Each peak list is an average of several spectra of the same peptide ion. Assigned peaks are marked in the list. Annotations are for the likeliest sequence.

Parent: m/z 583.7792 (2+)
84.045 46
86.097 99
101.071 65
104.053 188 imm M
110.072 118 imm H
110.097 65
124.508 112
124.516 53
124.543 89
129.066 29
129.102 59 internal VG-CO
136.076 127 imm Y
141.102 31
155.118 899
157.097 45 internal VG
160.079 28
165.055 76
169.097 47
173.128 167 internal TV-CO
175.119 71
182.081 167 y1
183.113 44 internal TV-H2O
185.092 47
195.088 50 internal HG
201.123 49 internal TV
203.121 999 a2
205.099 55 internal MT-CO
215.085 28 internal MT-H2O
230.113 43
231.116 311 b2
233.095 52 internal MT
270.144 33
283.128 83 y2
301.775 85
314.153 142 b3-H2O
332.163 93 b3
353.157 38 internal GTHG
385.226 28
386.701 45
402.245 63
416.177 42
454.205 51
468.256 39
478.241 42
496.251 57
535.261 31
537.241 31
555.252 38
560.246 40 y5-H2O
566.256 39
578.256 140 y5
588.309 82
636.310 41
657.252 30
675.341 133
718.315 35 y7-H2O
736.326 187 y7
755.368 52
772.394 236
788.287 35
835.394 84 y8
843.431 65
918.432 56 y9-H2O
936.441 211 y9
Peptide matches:
  VMTVGTHGTTY (almost certain, 99%)
PTMs: none
Formula: C50H79N13O17S
Calculated mass: 1165.5438 Da
Share of listed intensity explained: 54%
Cleavages seen: 6 of 10
Species: Escherichia coli
Order taken from the database: V1-M2, G5-T6, H7-T9

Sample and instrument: The sample was prepared from Escherichia coli. Tandem mass spectra were obtained by HCD.